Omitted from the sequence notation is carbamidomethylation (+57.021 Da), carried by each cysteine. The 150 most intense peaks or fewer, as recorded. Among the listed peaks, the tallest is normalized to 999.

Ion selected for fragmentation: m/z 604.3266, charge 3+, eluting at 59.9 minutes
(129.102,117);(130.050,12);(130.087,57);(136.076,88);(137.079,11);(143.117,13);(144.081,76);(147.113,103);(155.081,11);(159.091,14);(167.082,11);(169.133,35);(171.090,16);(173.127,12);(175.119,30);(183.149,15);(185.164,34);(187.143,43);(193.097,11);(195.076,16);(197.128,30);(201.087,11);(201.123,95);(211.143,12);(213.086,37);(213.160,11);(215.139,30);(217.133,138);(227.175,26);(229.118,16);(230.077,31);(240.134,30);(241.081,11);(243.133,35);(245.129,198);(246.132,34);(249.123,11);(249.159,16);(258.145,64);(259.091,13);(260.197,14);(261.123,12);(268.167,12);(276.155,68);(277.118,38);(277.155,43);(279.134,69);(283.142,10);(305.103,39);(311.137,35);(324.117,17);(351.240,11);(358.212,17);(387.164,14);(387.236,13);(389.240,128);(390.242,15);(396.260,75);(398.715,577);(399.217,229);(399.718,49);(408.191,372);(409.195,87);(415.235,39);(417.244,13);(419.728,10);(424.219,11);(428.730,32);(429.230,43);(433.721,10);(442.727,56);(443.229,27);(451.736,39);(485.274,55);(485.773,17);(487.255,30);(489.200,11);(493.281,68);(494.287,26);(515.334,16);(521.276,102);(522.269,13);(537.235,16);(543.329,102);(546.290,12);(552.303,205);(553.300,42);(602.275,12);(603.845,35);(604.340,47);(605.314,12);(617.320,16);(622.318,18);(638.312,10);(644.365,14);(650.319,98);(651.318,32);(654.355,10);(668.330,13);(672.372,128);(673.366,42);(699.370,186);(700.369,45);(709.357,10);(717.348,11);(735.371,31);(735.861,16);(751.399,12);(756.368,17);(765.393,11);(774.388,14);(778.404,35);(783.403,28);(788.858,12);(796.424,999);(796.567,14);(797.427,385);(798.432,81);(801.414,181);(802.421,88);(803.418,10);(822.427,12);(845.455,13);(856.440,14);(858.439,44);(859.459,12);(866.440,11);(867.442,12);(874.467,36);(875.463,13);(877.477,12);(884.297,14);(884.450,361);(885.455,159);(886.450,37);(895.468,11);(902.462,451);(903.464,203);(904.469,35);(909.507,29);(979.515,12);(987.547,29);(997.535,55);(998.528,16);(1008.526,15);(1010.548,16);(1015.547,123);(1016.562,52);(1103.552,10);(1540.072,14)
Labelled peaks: 147.113 y1 +K, 276.155 y2 +E, 389.240 y3 +I, 552.303 y4 +Y, 699.370 y5 +F, 796.424 y6 +P, 398.715 y6 2+, 909.507 y7 +L, 1010.548 y8 +T, 396.260 b4, 543.329 b5 +F, 672.372 b6 +E, 801.414 b7 +E, 902.462 b8 +T, 451.736 b8 2+, 1015.547 b9 +L, 129.102 y1-H2O, 130.087 y1-NH3, 258.145 y2-H2O, 654.355 b6-H2O, 783.403 b7-H2O, 884.450 b8-H2O, 442.727 b8-H2O 2+, 997.535 b9-H2O, 515.334 a5, 874.467 a8, 987.547 a9, 155.081 GP internal, 183.149 PL-CO internal, 187.143 TL-CO internal, 197.128 TL-H2O internal, 211.143 PL internal, 215.139 TL internal, 217.133 PF-CO internal, 241.081 EE-H2O internal, 243.133 IE internal, 245.129 PF internal, 249.123 FE-CO internal, 249.159 YI-CO internal, 259.091 EE internal, 268.167 GPL internal, 277.118 FE internal, 277.155 YI internal, 283.142 FY-CO internal, 311.137 FY internal, 358.212 PLF internal, 408.191 PFY internal, 415.235 GPLF internal, 487.255 PLFE internal, 521.276 LPFY internal, 650.319 PFYIE internal, 717.348 PLFEET internal, 136.076 imm. Y, 137.079 imm. Y isotope, 246.132 PF internal isotope, 390.242 y3 isotope, 399.217 y6 2+ isotope, 399.718 y6 2+ 2nd isotope, 409.195 PFY internal isotope, 443.229 b8-H2O 2+ isotope, 651.318 PFYIE internal isotope, 700.369 y5 isotope, 797.427 y6 isotope, 798.432 y6 2nd isotope, 802.421 b7 isotope, 803.418 b7 2nd isotope, 875.463 a8 isotope, 885.455 b8-H2O isotope, 903.464 b8 isotope, 904.469 b8 2nd isotope
Sequences that fit:
  KGPLFEETLPFYIEK (0.99)
Chemical formula: C88H131N17O24 | Error: +1.5 ppm | Source protein: glutathione transferase (PSYICH_LOCUS1989, A0A9P0G3H6) | Organism: Psylliodes chrysocephalus | Observed mass: 1809.958 Da

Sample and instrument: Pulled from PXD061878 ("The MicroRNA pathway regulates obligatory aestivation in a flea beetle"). Species of origin: Psylliodes chrysocephalus. Sample conditions: material: whole body, adult females (pool of 4). enzyme=trypsin. Spectra from Q Exactive, fragmentation method HCD.